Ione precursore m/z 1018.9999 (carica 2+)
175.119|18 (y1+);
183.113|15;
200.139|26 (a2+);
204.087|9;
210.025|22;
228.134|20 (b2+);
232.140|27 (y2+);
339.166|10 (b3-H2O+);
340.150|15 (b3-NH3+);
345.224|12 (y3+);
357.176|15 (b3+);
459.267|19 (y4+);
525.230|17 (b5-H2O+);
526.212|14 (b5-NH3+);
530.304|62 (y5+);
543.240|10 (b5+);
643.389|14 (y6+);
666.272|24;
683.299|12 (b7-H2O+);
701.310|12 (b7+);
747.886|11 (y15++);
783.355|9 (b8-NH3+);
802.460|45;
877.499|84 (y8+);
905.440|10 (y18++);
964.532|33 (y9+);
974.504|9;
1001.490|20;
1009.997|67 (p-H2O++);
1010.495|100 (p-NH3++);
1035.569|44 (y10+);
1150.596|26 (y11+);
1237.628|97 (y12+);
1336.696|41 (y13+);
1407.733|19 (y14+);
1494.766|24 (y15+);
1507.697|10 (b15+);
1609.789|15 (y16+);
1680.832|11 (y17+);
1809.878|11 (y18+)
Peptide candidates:
* QVEADSAVSDASPHIANIGR	99%
Molecular formula: C84H137N27O32
Intensity explained: 86%
Backbone bonds with an ion: 17 of 19
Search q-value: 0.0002
Protein match: F-actin-capping protein subunit beta (PLOB_00039598, A0ABN8MZC2)
Position in protein: 221-240
Observed mass: 2035.985 Da
Residues whose order the peaks leave open: Q1-V2, P13-H14

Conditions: The biological source of the sample is Porites lobata. The sample: material: coral fragment; extract: host S9 post-mitochondrial protein fraction, tryptic digest. Proteolytic enzyme: trypsin. Setup: Q Exactive, HCD.